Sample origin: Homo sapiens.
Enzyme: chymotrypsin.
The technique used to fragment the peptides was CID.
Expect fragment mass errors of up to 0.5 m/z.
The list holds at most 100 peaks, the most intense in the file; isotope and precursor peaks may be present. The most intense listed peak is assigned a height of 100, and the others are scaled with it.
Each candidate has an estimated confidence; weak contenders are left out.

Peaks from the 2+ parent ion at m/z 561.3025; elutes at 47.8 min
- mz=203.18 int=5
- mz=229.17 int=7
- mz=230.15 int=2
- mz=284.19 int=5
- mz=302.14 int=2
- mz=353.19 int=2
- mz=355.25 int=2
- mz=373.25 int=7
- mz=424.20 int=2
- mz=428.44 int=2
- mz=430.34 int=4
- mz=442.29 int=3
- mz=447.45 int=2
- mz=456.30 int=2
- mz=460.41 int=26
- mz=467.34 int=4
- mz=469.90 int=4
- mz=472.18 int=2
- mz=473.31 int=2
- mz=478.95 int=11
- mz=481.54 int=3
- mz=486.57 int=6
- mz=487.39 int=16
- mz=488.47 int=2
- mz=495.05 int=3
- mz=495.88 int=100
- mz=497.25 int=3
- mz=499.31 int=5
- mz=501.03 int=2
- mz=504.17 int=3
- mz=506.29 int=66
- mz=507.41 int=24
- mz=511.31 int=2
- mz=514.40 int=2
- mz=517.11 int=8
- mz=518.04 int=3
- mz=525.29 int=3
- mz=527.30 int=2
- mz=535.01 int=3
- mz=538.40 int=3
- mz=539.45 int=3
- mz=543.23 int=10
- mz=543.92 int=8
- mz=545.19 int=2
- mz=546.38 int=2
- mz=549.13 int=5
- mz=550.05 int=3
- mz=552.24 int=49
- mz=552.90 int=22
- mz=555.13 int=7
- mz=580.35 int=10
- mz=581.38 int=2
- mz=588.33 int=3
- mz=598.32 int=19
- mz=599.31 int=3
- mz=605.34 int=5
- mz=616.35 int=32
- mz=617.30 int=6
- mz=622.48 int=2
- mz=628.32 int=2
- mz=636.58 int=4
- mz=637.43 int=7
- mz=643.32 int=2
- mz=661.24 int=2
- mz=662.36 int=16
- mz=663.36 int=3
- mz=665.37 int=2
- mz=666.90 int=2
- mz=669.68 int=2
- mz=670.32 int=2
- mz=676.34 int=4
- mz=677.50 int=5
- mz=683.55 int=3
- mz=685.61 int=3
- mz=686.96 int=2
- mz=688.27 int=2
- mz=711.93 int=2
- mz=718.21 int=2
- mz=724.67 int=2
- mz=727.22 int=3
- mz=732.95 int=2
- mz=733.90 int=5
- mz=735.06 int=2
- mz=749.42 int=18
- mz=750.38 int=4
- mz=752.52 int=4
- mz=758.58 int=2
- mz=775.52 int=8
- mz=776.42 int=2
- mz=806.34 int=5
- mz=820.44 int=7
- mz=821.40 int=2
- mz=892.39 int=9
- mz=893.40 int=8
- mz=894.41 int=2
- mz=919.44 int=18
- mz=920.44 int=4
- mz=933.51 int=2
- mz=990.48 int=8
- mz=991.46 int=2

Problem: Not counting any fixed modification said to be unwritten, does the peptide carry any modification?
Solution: No modification to report.

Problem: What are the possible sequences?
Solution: STLASGVPSRF
P(correct): 99%

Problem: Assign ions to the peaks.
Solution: 284.19 [b3-H2O]; 302.14 [b3]; 355.25 [b4-H2O]; 373.25 [b4]; 442.29 [b5-H2O]; 460.41 [b5]; 478.95 [b10^2+]; 499.31 [b6-H2O]; 506.29 [y4]; 507.41 [y4 M+1]; 552.24 [parent-H2O^2+]; 598.32 [b7-H2O]; 599.31 [b7-H2O M+1]; 605.34 [y5]; 616.35 [b7]; 617.30 [b7 M+1]; 662.36 [y6]; 663.36 [y6 M+1]; 749.42 [y7]; 750.38 [y7 M+1]; 820.44 [y8]; 821.40 [y8 M+1]; 933.51 [y9]

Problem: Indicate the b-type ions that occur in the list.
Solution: b3, b4, b5, b7 and b10.

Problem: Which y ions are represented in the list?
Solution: y4, y5, y6, y7, y8 and y9.

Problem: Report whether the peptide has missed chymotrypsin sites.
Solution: 1 left uncut: after L3.

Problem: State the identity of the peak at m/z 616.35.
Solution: The peak at m/z 616.35 is assigned to b7, which represents the first 7 residues (STLASGV), charge 1+.